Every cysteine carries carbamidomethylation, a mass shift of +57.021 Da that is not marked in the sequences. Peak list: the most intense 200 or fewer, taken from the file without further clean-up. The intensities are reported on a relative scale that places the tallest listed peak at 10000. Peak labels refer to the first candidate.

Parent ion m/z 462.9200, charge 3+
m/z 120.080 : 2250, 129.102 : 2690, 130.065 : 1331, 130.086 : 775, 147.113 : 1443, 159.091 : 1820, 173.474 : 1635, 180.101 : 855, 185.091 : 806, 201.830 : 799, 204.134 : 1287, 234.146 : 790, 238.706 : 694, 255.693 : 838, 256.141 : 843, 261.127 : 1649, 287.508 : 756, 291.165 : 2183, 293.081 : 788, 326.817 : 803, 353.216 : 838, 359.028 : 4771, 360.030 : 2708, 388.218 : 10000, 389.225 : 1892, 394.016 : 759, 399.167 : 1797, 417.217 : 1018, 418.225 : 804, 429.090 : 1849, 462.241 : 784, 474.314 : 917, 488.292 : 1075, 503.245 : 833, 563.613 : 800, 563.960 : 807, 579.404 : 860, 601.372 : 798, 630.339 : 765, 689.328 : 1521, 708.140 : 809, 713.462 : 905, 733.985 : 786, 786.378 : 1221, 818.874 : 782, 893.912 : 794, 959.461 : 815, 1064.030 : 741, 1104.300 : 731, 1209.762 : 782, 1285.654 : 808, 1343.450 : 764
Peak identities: 129.102 y1-H2O, 130.086 y1-NH3, 147.113 y1, 159.091 immonium W, 204.134 y2, 291.165 y3, 388.218 y4, 389.225 internal-KIM(+15.99), 399.167 internal-PWD, 488.292 b4, 503.245 y5, 601.372 b5, 689.328 y6, 786.378 y7
Likeliest peptide: VKIM(+15.99)LPWDPSGK
Certainty: 99%
Mods: oxidation on M4
Chemical formula: C64H103N15O17S
Precursor mass error: +0.3 ppm
Matched intensity: 42%
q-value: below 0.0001
From protein: Small ribosomal subunit protein uS3 (Rps3, P62908)
Position in protein: 186-197
Neutral mass: 1385.738 Da
Residues whose order the peaks leave open: V1-M4

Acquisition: organism=Mus musculus. Sample details: strain: CD-1 IGS. The protease used was trypsin. Analysis was carried out on Orbitrap Fusion.